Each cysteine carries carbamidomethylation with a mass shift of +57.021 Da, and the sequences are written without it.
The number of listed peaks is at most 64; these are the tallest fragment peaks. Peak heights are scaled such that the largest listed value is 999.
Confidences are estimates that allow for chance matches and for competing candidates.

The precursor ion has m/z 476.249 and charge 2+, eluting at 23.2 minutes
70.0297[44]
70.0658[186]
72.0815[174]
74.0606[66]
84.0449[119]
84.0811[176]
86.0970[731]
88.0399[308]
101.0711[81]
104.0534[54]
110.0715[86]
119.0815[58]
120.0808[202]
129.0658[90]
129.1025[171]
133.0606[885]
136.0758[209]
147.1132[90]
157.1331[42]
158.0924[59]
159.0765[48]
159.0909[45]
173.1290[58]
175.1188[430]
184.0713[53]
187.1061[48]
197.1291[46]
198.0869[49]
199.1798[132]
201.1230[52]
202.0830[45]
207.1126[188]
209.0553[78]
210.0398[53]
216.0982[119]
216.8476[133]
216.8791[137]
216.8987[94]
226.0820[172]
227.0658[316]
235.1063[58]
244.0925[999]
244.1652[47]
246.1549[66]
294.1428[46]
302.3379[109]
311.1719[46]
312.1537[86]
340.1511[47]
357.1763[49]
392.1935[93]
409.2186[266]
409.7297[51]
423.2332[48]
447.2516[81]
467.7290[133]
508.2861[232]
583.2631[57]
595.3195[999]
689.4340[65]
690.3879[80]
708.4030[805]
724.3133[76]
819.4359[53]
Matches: {"DQLSVYAR": 0.99}
Modifications: none; Chemical formula: C41H66N12O14; Calculated mass: 950.4821 Da; Share of listed intensity explained: 64%; Bond coverage: 6 of 7; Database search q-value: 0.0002; Source protein: LSU ribosomal protein L36E / Ribosomal protein L36-1 (QR46_0004, A0A132P0L3); Residues: 81-88; Taxon: Giardia duodenalis; Residues whose order the peaks leave open: D1-Q2
Peak annotations: [(595.3195, "y5"), (244.0925, "b2"), (708.4030, "y6"), (86.0970, "imm. L/I"), (175.1188, "y1"), (227.0658, "b2-NH3"), (88.0399, "a1"), (409.2186, "y3"), (508.2861, "y4"), (136.0758, "imm. Y"), (207.1126, "internal YA-CO"), (72.0815, "imm. V"), (226.0820, "b2-H2O"), (84.0449, "imm. Q-NH3"), (216.0982, "a2"), (392.1935, "y3-NH3"), (101.0711, "imm. Q"), (690.3879, "y6-H2O"), (246.1549, "y2"), (158.0924, "y1-NH3"), (173.1290, "internal LS-CO"), (235.1063, "internal YA"), (819.4359, "y7-NH3"), (201.1230, "internal LS"), (409.7297, "y7-H2O(2+)"), (357.1763, "b3"), (187.1061, "internal SV"), (340.1511, "b3-NH3")]

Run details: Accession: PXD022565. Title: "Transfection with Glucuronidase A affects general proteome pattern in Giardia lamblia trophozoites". Organism(s): Giardia duodenalis assemblage B. Sample conditions: strain: WBC6; material: trophozoites; genotype: wild type (untransfected); medium: modified TYI-S-33. Proteins were cut into peptides with trypsin. Note that the data were acquired on Q Exactive HF with HCD fragmentation.